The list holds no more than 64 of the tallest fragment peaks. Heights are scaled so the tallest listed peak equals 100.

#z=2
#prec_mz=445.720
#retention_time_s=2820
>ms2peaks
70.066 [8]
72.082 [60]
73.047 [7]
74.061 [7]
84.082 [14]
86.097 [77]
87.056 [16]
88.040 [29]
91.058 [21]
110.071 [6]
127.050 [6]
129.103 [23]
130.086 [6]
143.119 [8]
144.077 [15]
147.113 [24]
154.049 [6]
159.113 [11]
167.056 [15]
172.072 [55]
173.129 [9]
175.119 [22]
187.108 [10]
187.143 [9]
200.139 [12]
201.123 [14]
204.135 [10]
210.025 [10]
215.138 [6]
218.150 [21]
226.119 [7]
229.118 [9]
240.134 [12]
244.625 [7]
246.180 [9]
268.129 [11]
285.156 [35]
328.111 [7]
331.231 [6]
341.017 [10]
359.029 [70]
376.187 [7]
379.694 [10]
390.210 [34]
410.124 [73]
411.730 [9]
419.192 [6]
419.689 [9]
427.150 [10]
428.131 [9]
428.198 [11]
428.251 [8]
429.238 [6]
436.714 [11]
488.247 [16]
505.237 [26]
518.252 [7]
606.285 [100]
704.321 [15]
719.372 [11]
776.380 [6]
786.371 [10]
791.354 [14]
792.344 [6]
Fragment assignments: 175.119: y1, 390.210: y3, 505.237: y4, 606.285: y5, 719.372: y6, 172.072: b2, 285.156: b3, 379.694: y7-H2O^2, 268.129: b3-NH3, 87.056: a1, 144.077: a2, 436.714: prec-H2O^2, 74.061: imm T, 86.097: imm L/I, 88.040: imm D
Best candidate: NGLTDSQR
Match probability: 99%
Not ruled out: none
Molecular formula: C34H59N13O15
Theoretical neutral mass: 889.4254 Da
Intensity explained: 41%
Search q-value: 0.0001
Protein's organism: Saccharomyces cerevisiae
Precursor neutral mass: 889.425 Da
Residues whose order the peaks leave open: N1-G2, S6-Q7

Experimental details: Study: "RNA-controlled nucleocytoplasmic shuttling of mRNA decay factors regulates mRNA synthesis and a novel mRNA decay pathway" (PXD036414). The biological material was derived from Saccharomyces cerevisiae. Sample details: treatment: anti-FLAG pull-down (bait Xrn1-FLAG); extract: SDS-PAGE in-gel tryptic digest. Digestion protease: trypsin. Setup: Q Exactive, HCD.